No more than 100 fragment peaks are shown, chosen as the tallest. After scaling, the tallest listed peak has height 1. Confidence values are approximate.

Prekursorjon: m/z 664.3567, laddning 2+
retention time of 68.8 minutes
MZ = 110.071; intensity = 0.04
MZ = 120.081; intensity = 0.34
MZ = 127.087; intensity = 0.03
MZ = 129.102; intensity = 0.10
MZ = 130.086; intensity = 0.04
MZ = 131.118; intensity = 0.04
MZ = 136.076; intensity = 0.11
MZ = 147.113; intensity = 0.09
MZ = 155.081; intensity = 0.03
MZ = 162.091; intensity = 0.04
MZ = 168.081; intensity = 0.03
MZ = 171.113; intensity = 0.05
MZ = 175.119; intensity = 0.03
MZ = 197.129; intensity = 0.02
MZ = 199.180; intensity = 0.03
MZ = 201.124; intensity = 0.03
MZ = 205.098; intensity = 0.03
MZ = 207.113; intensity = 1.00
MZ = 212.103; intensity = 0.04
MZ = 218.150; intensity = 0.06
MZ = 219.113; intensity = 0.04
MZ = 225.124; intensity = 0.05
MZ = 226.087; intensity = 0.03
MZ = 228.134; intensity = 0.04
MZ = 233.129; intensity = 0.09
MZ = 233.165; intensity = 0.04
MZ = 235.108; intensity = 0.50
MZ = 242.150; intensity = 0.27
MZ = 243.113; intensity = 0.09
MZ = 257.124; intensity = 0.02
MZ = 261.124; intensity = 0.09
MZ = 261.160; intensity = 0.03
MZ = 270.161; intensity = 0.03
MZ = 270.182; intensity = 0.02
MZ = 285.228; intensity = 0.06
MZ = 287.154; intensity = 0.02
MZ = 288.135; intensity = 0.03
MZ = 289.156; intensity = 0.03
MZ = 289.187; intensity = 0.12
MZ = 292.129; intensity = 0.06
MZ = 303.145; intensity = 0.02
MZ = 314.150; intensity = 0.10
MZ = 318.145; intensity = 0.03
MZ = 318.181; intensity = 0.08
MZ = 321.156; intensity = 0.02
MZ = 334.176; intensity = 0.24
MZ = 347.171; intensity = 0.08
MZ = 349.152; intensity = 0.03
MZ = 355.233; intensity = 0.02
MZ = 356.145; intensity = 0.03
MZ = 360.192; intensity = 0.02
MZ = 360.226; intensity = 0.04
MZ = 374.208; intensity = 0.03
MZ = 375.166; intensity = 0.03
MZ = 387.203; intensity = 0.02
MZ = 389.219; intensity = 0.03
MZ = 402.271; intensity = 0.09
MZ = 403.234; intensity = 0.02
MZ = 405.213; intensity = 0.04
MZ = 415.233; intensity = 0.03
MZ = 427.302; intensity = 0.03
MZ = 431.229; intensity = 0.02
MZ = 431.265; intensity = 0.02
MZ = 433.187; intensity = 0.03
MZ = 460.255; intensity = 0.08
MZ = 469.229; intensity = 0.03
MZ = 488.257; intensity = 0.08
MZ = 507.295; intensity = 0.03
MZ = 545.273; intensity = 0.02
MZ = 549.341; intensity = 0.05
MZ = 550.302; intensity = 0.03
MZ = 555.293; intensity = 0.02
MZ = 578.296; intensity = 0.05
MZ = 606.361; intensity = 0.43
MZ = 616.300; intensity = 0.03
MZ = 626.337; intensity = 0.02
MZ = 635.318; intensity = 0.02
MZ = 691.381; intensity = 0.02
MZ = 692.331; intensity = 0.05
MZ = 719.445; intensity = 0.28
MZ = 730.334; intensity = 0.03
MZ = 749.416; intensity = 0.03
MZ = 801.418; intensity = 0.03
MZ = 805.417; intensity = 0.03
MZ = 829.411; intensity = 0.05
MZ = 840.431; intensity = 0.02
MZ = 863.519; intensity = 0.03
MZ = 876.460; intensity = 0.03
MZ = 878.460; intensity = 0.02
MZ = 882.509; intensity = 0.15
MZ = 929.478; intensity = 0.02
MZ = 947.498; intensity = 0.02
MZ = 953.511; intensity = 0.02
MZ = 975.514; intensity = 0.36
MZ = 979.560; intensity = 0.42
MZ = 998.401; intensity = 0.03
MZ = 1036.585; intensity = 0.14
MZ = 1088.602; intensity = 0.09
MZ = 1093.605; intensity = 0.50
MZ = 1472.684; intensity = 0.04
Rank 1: SFGGPYLGFIAAK
Certainty: 99%
Modified residues: none; Molecular formula: C65H94N14O16; Calculated monoisotopic mass: 1326.6972 Da; Precursor error: +1.2 ppm; Cleavages seen: 11 of 12; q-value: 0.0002; Cleavage: one end was not made by the enzyme; Order not shown by the fragments: S1-F2
Annotated peaks: [(120.081, "F immonium"), (127.087, "int GP-28"), (129.102, "y1-18"), (130.086, "y1-17"), (136.076, "Y immonium"), (147.113, "y1"), (155.081, "int GP"), (171.113, "int LG"), (201.124, "y2-17"), (205.098, "int FG"), (207.113, "a2"), (212.103, "int GGP"), (218.150, "y2"), (233.129, "int PY-28"), (233.165, "int FI-28"), (235.108, "b2"), (261.124, "int PY"), (261.160, "int FI"), (289.187, "y3"), (292.129, "b3"), (318.145, "int GPY"), (318.181, "int LGF"), (321.156, "a4"), (334.176, "int YLG"), (349.152, "b4"), (360.226, "y7^2"), (374.208, "int PYL"), (375.166, "int GGPY"), (389.219, "int GFIA"), (402.271, "y4"), (403.234, "int FIAA"), (431.229, "int GPYL"), (431.265, "int LGFI"), (549.341, "y5"), (578.296, "int PYLGF"), (606.361, "y6"), (691.381, "int PYLGFI"), (719.445, "y7"), (882.509, "y8"), (979.560, "y9"), (1036.585, "y10"), (1093.605, "y11")]

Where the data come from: Digested with trypsin. Mass spectrometer used: Orbitrap Exploris 480.